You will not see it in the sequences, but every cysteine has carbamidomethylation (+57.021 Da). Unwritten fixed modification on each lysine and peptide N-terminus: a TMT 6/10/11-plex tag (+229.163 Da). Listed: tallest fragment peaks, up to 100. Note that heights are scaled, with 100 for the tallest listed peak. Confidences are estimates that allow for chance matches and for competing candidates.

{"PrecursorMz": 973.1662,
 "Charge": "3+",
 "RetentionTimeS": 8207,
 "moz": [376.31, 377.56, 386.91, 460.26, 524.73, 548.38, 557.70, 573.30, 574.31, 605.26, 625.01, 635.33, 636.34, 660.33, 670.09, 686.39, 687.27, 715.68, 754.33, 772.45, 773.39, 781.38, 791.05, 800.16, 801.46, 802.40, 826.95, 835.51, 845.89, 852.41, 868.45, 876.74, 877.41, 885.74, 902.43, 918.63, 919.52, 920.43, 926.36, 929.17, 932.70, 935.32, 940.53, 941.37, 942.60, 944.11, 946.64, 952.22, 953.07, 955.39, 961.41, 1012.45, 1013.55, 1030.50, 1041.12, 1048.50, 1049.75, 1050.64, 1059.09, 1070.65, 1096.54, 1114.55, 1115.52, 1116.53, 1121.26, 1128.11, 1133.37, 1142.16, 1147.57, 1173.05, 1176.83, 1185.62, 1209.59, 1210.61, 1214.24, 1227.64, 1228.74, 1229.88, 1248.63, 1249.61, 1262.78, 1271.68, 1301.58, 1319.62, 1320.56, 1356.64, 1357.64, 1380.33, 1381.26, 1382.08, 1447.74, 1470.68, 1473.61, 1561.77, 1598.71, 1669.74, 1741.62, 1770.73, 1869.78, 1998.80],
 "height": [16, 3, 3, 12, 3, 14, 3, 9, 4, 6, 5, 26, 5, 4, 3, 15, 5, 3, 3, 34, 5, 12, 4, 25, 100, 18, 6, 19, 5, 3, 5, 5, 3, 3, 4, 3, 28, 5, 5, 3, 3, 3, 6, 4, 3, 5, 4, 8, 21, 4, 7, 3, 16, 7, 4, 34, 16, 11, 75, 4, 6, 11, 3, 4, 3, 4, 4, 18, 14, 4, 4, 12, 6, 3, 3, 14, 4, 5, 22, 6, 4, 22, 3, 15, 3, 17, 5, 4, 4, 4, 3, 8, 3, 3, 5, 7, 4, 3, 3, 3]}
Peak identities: b5 = 801.46, y17^2 = 1059.09, y5 = 772.45, y7 = 1048.50, y6 = 919.52, y4 = 635.33, b12^2 = 800.16, b21^2 = 1271.68, y9 = 1248.63, y15^2 = 953.07, b13^2 = 835.51, b18^2 = 1142.16, b5 iso1 = 802.40, b10 = 1356.64, y1 = 376.31, b7 = 1013.55, b4 = 686.39, y10 = 1319.62, y8 = 1147.57, b9 = 1227.64, y3 = 548.38, b19^2 = 1185.62, b2 = 460.26, y12^2 = 781.38, b8 = 1114.55, b3 = 573.30, b11 = 1470.68, y7-H2O = 1030.50, b13 = 1669.74, b8-H2O = 1096.54, y9 iso1 = 1249.61, b12 = 1598.71, b10 iso1 = 1357.64, y5 iso1 = 773.39, y13^2 = 845.89, y4 iso1 = 636.34, y6 iso1 = 920.43, b4 iso1 = 687.27, y19^2 = 1173.05, y18^2 = 1116.53, y10^2 = 660.33, b9 iso1 = 1228.74, y10 iso1 = 1320.56, y7^2 = 524.73, b8 iso1 = 1115.52, y11 = 1447.74, b20^2 = 1214.24, y12 = 1561.77
Top candidate: TEILDPDTLENQATVEFHSGDK (confidence 99%)
Modifications: only the fixed ones | Precursor mass error: +0.3 ppm | Backbone bonds with an ion: 19 of 21

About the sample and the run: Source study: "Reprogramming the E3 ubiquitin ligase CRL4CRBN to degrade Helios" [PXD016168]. Sample source (organism): Homo sapiens. Conditions of this sample: run type: fraction series; strain: Jurkat; material: cells; health: T-cell acute lymphoblastic leukemia cell line; time: 4 hours; tmt channels: vehicle (DMSO) x3, ALV1 1 µM, ALV2 1 µM; fraction: 3. Digest: trypsin. Spectra were acquired by CID fragmentation; the instrument was Orbitrap Fusion Lumos. Fragments were measured at unit resolution, so match them within 0.5 m/z.